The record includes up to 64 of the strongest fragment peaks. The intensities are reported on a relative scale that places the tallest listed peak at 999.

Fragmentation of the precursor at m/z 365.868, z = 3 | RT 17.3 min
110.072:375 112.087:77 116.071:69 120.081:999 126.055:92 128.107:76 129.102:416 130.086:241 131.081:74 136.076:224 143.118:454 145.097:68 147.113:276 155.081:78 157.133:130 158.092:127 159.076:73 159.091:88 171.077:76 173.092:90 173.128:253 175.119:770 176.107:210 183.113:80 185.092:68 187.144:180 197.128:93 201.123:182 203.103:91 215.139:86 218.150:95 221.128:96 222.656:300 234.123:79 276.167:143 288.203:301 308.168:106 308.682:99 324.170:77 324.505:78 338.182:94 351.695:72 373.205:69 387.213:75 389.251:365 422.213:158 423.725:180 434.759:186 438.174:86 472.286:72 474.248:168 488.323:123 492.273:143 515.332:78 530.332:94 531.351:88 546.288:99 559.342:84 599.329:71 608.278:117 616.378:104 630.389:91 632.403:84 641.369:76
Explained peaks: {"175.12": "y1 +R", "288.20": "y2 +L", "389.25": "y3 +T", "488.32": "y4 +V", "308.17": "b2 +[Carbamidomethyl]-IH", "422.21": "b3 +N", "608.28": "b5 +AD", "158.09": "y1-NH3", "143.12": "a1", "438.17": "int. HNAD", "110.07": "Imm-H", "112.09": "Imm-R-NH3"}
Sequence: [Carbamidomethyl]-IHNADVTLR (0.45); or IH[Carbamidomethyl]NADVTLR (0.25)
Observed mass: 1094.582 Da

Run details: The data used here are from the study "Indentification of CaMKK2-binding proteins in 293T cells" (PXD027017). The sample derives from Homo sapiens. Affinity pull-down of Flag-tagged CaMKK2 from 293T cells under cystine starvation to identify CaMKK2-binding proteins. Flag-CaMKK2 immunoprecipitate is compared with an empty vector Flag control. Sample conditions: strain: HEK293T; material: cells; genotype: Flag empty vector; treatment: pull-down control (Flag empty vector); extract: anti-Flag immunoprecipitate. Protease: trypsin. Precursors were fragmented using HCD; instrument: Q Exactive.